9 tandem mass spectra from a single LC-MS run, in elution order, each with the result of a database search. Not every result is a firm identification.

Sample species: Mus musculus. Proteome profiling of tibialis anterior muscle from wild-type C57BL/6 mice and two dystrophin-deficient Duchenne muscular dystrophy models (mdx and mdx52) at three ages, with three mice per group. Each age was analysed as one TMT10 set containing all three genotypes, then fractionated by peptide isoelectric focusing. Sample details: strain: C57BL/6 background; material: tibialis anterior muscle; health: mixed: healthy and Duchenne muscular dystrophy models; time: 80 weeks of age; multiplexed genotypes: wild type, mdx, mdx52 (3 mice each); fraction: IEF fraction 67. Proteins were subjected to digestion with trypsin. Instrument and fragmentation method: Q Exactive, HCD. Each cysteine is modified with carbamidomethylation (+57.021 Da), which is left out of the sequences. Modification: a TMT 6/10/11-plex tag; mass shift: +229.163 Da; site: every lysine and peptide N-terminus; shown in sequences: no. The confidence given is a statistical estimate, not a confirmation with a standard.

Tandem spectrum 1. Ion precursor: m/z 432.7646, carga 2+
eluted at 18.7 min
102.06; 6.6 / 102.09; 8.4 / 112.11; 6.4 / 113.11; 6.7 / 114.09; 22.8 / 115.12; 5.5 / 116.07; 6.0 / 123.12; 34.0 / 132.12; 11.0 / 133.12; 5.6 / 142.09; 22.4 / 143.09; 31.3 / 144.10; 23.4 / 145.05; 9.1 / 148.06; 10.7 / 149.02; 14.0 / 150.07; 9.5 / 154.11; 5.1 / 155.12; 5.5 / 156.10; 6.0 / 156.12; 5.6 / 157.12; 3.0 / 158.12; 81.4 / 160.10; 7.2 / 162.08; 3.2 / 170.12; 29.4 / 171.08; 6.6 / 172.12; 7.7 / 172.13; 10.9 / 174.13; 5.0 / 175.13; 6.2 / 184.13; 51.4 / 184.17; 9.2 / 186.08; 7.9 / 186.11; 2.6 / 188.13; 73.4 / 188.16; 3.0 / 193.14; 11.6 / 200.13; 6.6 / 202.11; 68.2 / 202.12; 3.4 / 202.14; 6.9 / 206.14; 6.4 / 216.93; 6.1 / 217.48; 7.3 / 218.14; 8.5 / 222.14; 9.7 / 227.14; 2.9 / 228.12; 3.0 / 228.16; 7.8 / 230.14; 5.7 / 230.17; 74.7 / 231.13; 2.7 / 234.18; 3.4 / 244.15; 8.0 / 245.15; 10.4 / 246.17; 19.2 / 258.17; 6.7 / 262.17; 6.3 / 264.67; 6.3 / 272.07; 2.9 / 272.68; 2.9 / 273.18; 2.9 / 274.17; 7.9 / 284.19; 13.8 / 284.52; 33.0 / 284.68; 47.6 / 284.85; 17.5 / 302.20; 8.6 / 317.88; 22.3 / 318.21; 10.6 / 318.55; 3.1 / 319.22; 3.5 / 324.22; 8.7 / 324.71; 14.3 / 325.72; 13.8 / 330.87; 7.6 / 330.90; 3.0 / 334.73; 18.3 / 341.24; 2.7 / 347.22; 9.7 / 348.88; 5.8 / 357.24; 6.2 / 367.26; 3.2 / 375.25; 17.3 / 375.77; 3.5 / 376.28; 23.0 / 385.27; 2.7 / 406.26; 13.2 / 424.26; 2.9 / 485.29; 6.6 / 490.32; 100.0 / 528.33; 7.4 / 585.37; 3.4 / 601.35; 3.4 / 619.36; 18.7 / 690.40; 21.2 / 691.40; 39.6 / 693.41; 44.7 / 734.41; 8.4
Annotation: none
Best candidate: no confident match
Observed mass: 863.515 Da

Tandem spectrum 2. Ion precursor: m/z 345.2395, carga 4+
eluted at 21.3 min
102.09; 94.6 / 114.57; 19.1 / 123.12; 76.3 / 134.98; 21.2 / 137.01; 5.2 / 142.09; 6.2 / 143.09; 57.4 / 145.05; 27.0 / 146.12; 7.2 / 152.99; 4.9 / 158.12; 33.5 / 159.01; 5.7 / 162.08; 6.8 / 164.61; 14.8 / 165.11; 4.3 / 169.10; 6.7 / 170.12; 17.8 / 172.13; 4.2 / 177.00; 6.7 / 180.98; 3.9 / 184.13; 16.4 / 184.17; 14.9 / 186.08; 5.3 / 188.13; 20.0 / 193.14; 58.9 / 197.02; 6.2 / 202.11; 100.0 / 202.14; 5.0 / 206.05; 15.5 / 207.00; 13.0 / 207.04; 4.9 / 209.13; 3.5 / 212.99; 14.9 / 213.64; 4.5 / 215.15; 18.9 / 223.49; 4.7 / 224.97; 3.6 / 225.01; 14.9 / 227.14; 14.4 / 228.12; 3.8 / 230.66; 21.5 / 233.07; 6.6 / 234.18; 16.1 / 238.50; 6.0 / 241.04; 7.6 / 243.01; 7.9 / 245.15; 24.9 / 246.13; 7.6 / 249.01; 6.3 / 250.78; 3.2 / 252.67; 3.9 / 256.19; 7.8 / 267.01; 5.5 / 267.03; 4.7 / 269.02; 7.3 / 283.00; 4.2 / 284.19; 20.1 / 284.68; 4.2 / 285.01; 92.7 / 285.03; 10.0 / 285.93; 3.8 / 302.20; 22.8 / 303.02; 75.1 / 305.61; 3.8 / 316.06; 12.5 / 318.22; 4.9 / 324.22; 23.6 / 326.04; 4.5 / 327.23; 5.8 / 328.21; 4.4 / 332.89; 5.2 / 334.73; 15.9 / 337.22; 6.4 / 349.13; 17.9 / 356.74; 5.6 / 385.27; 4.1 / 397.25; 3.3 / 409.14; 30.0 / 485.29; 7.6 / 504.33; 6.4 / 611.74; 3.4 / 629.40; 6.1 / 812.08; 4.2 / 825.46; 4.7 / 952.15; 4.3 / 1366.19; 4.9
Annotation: none
Best candidate: no peptide assigned
Observed mass: 1376.929 Da

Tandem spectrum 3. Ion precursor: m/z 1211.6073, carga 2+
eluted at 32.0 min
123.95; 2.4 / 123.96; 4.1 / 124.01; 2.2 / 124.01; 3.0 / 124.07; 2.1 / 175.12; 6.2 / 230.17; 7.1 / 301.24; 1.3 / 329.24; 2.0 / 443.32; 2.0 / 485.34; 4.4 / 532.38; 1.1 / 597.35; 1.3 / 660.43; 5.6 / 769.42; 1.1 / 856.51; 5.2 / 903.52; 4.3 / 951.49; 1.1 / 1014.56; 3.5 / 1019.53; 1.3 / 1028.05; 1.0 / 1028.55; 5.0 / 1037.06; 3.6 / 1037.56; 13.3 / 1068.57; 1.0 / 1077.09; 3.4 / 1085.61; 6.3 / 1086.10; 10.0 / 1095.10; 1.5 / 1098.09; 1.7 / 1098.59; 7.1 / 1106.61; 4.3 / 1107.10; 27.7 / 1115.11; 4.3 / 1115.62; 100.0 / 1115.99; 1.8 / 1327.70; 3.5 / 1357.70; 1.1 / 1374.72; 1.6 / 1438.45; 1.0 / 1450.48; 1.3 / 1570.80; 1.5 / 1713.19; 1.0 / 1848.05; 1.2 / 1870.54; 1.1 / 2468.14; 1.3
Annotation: none
Best candidate: unassigned
Observed mass: 2421.200 Da

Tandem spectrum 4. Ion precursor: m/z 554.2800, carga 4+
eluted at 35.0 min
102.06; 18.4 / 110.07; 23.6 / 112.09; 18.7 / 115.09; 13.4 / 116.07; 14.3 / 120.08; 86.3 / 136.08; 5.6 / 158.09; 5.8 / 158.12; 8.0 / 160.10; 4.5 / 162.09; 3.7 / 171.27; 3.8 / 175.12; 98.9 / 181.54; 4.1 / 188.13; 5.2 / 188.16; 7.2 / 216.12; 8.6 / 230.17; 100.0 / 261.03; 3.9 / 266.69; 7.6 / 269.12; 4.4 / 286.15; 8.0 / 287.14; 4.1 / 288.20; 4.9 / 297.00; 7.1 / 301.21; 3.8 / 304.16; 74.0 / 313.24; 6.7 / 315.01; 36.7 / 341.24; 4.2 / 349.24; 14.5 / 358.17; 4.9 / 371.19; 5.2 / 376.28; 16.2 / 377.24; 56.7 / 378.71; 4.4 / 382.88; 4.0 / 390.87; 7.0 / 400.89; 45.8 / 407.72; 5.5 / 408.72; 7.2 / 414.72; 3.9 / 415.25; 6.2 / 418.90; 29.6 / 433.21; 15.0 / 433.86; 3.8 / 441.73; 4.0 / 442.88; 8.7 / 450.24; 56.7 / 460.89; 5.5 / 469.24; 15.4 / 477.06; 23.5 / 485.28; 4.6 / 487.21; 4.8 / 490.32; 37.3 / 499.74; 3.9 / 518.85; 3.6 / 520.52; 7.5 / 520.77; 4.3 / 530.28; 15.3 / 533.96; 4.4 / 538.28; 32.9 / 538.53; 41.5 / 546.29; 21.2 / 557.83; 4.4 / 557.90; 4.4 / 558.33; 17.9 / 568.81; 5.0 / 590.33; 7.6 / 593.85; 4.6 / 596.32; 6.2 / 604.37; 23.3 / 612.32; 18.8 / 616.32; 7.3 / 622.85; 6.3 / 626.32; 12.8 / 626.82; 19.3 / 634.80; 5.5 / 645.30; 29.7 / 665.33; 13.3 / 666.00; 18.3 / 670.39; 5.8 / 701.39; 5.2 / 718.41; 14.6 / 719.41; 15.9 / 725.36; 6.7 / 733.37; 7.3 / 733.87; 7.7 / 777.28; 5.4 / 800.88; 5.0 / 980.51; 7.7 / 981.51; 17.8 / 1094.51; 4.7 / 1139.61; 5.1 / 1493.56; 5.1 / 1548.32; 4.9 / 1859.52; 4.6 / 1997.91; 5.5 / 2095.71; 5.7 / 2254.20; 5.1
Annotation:
175.12  y1
304.16  y2
433.21  y3
546.29  y4
408.72  y6²⁺
377.24  b1
490.32  b2
604.37  b3
718.41  b4
980.51  b6
568.81  b7²⁺
626.32  b8²⁺
158.09  y1-NH3
286.15  y2-H2O
287.14  y2-NH3
701.39  b4-NH3
349.24  a1
538.28  precursor-CH4SO⁴⁺
102.06  immonium E
112.09  immonium R-NH3
120.08  immonium F
230.17  cleaved tag
538.53  precursor-CH4SO⁴⁺ 13C
626.82  b8²⁺ 13C
Best candidate: FLNNFDRDM[Oxidation]NRLEER
Chance of being right: 99%
Observed mass: 2213.091 Da

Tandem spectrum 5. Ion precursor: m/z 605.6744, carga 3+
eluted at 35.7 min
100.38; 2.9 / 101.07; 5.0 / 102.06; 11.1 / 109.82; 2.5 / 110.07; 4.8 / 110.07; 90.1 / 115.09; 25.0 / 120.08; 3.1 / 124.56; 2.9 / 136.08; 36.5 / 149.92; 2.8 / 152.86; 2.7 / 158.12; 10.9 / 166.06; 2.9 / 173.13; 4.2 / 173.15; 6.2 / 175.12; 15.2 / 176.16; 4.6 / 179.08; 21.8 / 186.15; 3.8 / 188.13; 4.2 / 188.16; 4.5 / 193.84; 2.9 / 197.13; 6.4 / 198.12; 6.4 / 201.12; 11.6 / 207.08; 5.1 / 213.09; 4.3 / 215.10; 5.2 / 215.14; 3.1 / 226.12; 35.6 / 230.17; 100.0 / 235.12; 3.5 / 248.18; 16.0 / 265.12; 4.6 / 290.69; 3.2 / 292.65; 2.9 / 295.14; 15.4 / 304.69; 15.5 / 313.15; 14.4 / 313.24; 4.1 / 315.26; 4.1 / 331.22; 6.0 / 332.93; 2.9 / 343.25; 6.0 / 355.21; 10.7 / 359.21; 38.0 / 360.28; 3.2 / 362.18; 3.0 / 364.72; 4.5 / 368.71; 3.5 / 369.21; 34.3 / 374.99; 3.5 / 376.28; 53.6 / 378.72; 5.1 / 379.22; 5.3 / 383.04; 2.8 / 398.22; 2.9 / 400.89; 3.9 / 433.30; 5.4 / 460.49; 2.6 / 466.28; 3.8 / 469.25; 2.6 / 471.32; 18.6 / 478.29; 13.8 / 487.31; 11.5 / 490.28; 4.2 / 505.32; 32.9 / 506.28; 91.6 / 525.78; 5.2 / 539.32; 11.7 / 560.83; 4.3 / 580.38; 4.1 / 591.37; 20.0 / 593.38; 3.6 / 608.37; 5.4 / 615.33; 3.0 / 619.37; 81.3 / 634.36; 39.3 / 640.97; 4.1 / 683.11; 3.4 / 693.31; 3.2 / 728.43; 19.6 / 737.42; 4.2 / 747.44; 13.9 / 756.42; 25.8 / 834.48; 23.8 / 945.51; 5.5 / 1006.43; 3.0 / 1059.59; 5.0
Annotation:
376.28  y1
505.32  y2
634.36  y3
747.44  y4
834.48  y5
1059.59  y7
359.21  b1
506.28  b2
619.37  b3
756.42  b4
378.72  b4²⁺
487.31  y2-H2O
945.51  y6-NH3
525.78  b7-H2O²⁺
331.22  a1
478.29  a2
591.37  a3
728.43  a4
173.13  internal SI-CO
198.12  internal PQ-CO
201.12  internal SI
226.12  internal PQ
235.12  internal HP
295.14  internal PQS-H2O
313.15  internal PQS
398.22  internal FIH
101.07  immonium Q
102.06  immonium E
110.07  immonium H
120.08  immonium F
230.17  cleaved tag
Best candidate: EFIHPQSIEEK
Chance of being right: 99%
Observed mass: 1814.001 Da

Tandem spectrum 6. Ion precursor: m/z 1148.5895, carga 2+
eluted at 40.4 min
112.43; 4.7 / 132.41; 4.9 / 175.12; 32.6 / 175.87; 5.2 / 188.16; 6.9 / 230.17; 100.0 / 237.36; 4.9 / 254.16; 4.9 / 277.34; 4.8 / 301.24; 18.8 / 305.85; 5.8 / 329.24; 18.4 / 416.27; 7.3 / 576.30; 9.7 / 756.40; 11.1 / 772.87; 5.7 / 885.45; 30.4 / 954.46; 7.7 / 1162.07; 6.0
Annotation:
175.12  y1
756.40  y6
885.45  y7
329.24  b1
416.27  b2
576.30  b3
954.46  b12²⁺
301.24  a1
230.17  cleaved tag
Best candidate: VSCAYKEDEGFYTIR
Chance of being right: 99%
Observed mass: 2295.164 Da

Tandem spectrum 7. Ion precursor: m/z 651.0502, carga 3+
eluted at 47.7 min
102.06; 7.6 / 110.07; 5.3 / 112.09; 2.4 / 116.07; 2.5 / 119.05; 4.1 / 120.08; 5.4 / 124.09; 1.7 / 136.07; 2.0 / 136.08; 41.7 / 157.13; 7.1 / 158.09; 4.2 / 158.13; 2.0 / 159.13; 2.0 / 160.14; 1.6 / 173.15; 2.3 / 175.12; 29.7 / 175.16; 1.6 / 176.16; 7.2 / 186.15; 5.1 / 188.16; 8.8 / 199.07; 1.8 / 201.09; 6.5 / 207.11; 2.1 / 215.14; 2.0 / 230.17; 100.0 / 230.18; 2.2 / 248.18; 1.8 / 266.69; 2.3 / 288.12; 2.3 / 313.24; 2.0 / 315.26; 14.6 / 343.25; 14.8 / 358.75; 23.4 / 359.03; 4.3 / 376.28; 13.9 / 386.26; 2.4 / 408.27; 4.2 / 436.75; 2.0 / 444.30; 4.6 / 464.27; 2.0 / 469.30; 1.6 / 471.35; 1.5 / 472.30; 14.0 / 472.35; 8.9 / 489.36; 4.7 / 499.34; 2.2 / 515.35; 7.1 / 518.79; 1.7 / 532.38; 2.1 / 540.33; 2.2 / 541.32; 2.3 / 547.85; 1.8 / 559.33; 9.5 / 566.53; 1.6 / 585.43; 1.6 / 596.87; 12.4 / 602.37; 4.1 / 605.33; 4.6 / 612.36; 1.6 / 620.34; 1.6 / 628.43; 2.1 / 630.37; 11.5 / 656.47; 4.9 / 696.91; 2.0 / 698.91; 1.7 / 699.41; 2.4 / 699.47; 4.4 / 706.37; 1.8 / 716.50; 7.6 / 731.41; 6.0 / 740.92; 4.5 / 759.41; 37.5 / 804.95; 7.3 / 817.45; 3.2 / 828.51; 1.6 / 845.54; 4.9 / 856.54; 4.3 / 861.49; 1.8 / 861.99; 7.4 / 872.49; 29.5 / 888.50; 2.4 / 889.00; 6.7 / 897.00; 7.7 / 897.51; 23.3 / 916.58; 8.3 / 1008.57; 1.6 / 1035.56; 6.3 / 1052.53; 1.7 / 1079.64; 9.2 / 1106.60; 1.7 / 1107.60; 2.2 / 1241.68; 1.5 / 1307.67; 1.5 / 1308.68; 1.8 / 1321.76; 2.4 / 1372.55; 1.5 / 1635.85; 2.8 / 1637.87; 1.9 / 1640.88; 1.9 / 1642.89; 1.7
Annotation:
175.12  y1
532.38  y2
266.69  y2²⁺
716.50  y4
358.75  y4²⁺
845.54  y5
916.58  y6
1079.64  y7
540.33  y7²⁺
596.87  y8²⁺
696.91  y10²⁺
804.95  y12²⁺
343.25  b1
472.30  b2
559.33  b3
630.37  b4
759.41  b5
872.49  b6
1035.56  b7
1106.60  b8
158.09  y1-NH3
515.35  y2-NH3
628.43  y3-NH3
699.47  y4-NH3
828.51  y5-NH3
731.41  y11-H2O²⁺
541.32  b3-H2O
612.36  b4-H2O
315.26  a1
444.30  a2
602.37  a4
201.09  internal AE
288.12  internal ESA
471.35  internal IK
102.06  immonium E
112.09  immonium R-NH3
136.08  immonium Y
230.17  cleaved tag
1107.60  b8 13C
Best candidate: LESAELYAEAIKR
Chance of being right: 99%
Observed mass: 1950.129 Da

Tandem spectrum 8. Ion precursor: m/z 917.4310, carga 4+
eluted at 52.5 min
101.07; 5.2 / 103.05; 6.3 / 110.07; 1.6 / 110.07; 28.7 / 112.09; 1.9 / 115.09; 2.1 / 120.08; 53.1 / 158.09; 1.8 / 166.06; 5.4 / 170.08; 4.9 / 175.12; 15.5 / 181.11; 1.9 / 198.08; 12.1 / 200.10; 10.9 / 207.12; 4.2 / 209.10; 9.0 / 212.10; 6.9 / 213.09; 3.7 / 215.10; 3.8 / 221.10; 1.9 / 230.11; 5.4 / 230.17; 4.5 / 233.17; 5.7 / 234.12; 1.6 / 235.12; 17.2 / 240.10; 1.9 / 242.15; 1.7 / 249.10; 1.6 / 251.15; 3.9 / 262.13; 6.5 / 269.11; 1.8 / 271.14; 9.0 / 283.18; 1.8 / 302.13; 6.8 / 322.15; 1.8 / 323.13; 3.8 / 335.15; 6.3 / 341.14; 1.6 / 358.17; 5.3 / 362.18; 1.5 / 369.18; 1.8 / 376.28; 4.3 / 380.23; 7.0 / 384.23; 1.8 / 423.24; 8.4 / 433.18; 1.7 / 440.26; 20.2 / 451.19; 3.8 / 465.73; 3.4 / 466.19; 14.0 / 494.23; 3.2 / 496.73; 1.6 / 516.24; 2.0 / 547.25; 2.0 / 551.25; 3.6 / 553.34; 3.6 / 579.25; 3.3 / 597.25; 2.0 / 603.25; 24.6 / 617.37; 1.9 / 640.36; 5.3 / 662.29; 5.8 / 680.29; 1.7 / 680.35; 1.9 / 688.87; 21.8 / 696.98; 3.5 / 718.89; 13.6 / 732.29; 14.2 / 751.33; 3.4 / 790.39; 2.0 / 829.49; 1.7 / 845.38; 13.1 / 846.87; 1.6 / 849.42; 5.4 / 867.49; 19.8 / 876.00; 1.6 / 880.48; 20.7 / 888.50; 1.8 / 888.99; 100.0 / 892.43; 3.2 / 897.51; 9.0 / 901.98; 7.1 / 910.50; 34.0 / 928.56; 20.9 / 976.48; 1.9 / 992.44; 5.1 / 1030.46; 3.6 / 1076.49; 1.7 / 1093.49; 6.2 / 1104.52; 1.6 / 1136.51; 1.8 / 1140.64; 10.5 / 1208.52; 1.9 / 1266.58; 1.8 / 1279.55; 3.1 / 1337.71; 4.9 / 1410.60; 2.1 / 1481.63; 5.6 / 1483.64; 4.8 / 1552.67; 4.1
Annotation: none
Best candidate: unknown
Observed mass: 3665.695 Da

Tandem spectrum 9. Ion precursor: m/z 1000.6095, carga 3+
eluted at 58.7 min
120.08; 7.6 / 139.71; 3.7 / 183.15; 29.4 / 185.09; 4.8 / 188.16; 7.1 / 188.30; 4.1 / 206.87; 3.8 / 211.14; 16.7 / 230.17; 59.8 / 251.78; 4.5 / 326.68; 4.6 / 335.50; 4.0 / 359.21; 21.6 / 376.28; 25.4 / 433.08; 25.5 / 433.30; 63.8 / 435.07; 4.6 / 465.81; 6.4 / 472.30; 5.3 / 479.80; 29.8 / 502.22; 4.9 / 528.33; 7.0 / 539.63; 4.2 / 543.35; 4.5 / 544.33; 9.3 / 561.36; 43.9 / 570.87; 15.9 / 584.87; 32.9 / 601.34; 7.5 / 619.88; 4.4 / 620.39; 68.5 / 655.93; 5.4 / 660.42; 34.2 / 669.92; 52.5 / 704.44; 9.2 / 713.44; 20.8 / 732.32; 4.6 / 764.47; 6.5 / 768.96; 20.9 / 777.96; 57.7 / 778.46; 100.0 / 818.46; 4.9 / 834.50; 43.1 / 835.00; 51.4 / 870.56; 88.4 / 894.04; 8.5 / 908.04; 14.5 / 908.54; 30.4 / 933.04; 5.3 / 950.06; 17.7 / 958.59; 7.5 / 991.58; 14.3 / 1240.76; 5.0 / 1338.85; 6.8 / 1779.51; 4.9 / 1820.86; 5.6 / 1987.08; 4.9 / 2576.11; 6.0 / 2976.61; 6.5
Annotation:
376.28  y1
433.30  y2
561.36  y3
660.42  y4
870.56  y6
359.21  b1
472.30  b2
601.34  b3
958.59  b4
479.80  b4²⁺
528.33  b5²⁺
584.87  b6²⁺
620.39  b7²⁺
1338.85  b8
669.92  b8²⁺
713.44  b9²⁺
777.96  b10²⁺
834.50  b11²⁺
908.04  b12²⁺
543.35  y3-H2O
544.33  y3-NH3
704.44  b9-H2O²⁺
768.96  b10-H2O²⁺
950.06  b13-NH3²⁺
183.15  internal PI-CO
211.14  internal PI
120.08  immonium F
230.17  cleaved tag
778.46  b10²⁺ 13C
835.00  b11²⁺ 13C
908.54  b12²⁺ 13C
Best candidate: EIEKPIAVSELFTTLPIVQGK
Chance of being right: 99%
Observed mass: 2998.807 Da